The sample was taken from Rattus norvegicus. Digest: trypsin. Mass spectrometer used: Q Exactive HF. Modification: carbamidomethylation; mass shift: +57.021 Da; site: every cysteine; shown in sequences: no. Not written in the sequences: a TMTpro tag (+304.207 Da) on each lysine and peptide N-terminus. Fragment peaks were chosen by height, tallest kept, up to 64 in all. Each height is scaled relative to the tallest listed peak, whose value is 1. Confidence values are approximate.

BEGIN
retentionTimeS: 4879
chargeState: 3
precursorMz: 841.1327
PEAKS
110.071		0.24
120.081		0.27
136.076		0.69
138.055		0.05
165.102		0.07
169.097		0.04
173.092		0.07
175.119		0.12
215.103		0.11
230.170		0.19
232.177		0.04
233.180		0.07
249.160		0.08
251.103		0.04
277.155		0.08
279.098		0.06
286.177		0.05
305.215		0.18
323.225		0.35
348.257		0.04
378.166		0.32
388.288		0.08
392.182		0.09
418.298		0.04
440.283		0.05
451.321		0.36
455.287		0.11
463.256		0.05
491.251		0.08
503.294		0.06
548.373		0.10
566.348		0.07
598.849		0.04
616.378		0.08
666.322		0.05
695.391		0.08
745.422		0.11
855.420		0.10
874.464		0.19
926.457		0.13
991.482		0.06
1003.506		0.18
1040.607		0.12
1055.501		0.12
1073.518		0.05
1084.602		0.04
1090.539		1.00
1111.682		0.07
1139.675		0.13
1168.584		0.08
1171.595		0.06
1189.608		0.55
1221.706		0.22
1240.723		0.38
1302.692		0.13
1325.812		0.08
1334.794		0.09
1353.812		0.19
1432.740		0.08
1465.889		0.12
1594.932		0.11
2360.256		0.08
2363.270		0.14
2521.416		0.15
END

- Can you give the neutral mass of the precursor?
  The m/z less the proton mass (1.00728), all multiplied by 3, is 2520.376 Da.

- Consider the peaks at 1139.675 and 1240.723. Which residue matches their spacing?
  A difference of 101.048 is observed; it matches threonine (T), residue mass 101.048.

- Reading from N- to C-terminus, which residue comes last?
  Lysine, i.e. K.

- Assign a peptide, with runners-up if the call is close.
  #1 KGDMVTILEACEDK, probability 99%

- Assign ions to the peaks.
  451.321  y1
566.348  y2
695.391  y3
855.420  y4
926.457  y5
1055.501  y6
1168.584  y7
455.287  b3++
1040.607  b4
1139.675  b5
1240.723  b6
1353.812  b7
1111.682  a5
1325.812  a7
305.215  tag ion

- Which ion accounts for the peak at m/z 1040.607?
  You are looking at b4 at m/z 1040.607, which corresponds to the first 4 residues (KGDM), charge 1+.

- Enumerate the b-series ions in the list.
  b3, b4, b5, b6 and b7.

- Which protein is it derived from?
  Megakaryocyte-associated tyrosine-protein kinase (Matk, P41243), residues 30 to 43.